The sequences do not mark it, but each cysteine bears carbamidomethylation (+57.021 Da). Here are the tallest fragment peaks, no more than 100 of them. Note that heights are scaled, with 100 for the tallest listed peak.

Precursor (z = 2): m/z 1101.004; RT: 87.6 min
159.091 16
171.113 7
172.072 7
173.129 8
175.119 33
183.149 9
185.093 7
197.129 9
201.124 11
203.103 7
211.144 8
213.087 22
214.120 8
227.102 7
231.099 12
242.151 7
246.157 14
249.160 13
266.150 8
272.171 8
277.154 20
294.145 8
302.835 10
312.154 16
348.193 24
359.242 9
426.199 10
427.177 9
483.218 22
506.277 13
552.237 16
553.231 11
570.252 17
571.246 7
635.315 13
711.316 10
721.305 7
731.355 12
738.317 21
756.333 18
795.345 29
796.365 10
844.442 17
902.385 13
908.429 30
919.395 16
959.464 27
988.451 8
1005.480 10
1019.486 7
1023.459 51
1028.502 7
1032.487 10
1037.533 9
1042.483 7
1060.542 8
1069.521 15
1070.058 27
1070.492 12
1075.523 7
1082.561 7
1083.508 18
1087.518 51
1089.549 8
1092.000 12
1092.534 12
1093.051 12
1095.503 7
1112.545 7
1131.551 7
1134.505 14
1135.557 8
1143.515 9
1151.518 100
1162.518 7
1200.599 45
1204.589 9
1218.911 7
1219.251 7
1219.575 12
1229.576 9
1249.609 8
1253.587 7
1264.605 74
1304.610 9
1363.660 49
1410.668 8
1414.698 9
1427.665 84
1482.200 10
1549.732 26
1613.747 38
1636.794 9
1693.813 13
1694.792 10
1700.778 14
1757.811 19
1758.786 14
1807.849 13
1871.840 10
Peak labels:
159.091  immonium W
172.072  int. NG
173.129  int. TV-CO
175.119  y1
201.124  int. TV
203.103  a2
213.087  b2-H2O
214.120  int. VN
231.099  b2
242.151  int. IQ
246.157  y2
249.160  int. YI-CO
277.154  int. YI
312.154  b3-H2O
359.242  y3
426.199  b4-H2O
427.177  b4-NH3
483.218  b5-H2O
506.277  y4
570.252  b6-H2O
635.315  y5
731.355  y6-CH4SO
756.333  b7-H2O
795.345  y6
908.429  y7
919.395  b8-H2O
959.464  y8-CH4SO
1023.459  y8
1032.487  b9-H2O
1087.518  y9-CH4SO
1092.000  precursor-H2O 2+
1134.505  y9-NH3
1151.518  y9
1200.599  y10-CH4SO
1264.605  y10
1363.660  y11-CH4SO
1427.665  y11
1613.747  y12
1700.778  y13
1757.811  y14
1807.849  y15-CH4SO
1871.840  y15
Peptide call: ETVNGSWYIQDLCEM[+15.9949]LAR, 99%
PTMs: oxidation on M15; Matched intensity: 62%; Cleavages seen: 16 of 17; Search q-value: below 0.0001; From protein: Caspase-6 (Casp6, O08738); Residues: 203-220; Taxon: Mus musculus

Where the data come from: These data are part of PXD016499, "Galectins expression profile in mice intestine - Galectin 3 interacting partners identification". The sample was sourced from Mus musculus. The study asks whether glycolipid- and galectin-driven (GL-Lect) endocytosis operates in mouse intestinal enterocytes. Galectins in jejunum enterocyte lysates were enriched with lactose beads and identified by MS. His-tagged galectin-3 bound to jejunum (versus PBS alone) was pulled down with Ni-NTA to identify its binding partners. Sample details: strain: C57BL/6; material: jejunum enterocytes. Protease for the digest: trypsin. Tandem mass spectra were obtained by HCD.